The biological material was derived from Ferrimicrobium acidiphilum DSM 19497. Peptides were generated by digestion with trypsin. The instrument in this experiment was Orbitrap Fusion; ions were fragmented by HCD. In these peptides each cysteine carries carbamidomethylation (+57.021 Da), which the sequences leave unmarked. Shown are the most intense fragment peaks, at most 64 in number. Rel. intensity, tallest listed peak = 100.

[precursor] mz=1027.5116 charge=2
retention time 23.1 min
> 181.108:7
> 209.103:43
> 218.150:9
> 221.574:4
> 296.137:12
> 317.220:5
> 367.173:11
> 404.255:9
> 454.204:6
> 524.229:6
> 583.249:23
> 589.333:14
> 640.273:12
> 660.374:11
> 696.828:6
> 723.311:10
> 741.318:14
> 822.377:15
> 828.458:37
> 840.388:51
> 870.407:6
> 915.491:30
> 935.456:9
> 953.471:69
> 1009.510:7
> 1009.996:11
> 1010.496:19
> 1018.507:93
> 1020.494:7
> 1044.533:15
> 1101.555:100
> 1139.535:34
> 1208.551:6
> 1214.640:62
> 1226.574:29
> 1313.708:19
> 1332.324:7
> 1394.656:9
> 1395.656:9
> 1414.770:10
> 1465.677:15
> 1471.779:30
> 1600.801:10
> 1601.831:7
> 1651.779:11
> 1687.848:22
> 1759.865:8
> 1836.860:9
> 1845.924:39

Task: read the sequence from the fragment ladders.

Precursor neutral mass is 2053.009 Da (m/z 1027.5116, charge state 2+).

Series: y; read from: C-terminus; start: water plus a proton (19.018):
y2 218.150: +199.132 = a gap that fits A + K (order open)
y3 317.220: +99.070 = V
y4 404.255: +87.035 = S
y6 589.333: +185.078 = a gap that fits A + N, or G + Q (order open)
y7 660.374: +71.041 = A
y9 828.458: +168.084 = a gap that fits A + P (order open)
y10 915.491: +87.033 = S
y11 1044.533: +129.042 = E
y12 1101.555: +57.022 = G
y13 1214.640: +113.085 = L/I
y14 1313.708: +99.068 = V
y15 1414.770: +101.062 = T
y16 1471.779: +57.009 = G
y18 1687.848: +216.069 = a gap that fits D + T, or E + S (order open)
y20 1845.924: +158.076 = a gap that fits A + S, or G + T (order open)
Remainder from the last y ion to MH+: 208.09 = a gap that fits A + H (order open)

With a proton (1.007) as the starting point, the b ladder from the N-terminus reads:
b2 209.103: +208.096 = a gap that fits A + H (order open)
b3 296.137: +87.034 = S
b4 367.173: +71.036 = A
b5 454.204: +87.031 = S
b6 583.249: +129.045 = a gap consistent with E
b7 640.273: +57.024 = G
b8 741.318: +101.045 = T
b9 840.388: +99.070 = V
b10 953.471: +113.083 = L/I
b11 1010.496: +57.025 = G
b12 1139.535: +129.039 = E
b13 1226.574: +87.039 = S
b15 1394.656: +168.082 = a gap that fits A + P (order open)
b(n) 1836.860: +442.204 = a stretch that the mass alone does not identify
Last b ion to whole peptide (MH+, less water): 199.15 = a gap that fits A + K (order open)

Putting the steps together: (208.096 Da)SAS(129.045 Da)GTVLGES(168.082 Da)A(185.078 Da)SV(199.132 Da). This is not a full sequence. Leu and Ile weigh the same, so both are written L.

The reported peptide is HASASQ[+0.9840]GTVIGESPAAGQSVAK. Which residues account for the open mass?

208.096: HA, 208.096 by calculation
129.045: Q[+0.9840], 129.043 by calculation
168.082: PA, 168.090 by calculation
185.078: GQ, 185.080 by calculation
199.132: AK, 199.132 by calculation
Total: 2053.008 Da calculated, 2053.009 Da from the precursor.

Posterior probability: 99%
What each peak is:
| m/z | ion |
|---|---|
| 218.150 | y2 |
| 317.220 | y3 |
| 404.255 | y4 |
| 589.333 | y6 |
| 660.374 | y7 |
| 828.458 | y9 |
| 915.491 | y10 |
| 1044.533 | y11 |
| 1101.555 | y12 |
| 1214.640 | y13 |
| 1313.708 | y14 |
| 1414.770 | y15 |
| 1471.779 | y16 |
| 1687.848 | y18 |
| 1845.924 | y20 |
| 209.103 | b2 |
| 296.137 | b3 |
| 367.173 | b4 |
| 454.204 | b5 |
| 583.249 | b6 |
| 640.273 | b7 |
| 741.318 | b8 |
| 840.388 | b9 |
| 953.471 | b10 |
| 1010.496 | b11 |
| 1139.535 | b12 |
| 1226.574 | b13 |
| 1394.656 | b15 |
| 1836.860 | b20 |
| 723.311 | b8-H2O |
| 822.377 | b9-H2O |
| 935.456 | b10-H2O |
| 1208.551 | b13-H2O |
| 181.108 | a2 |
| 1018.507 | precursor-H2O++ |
| 1395.656 | b15 isotope |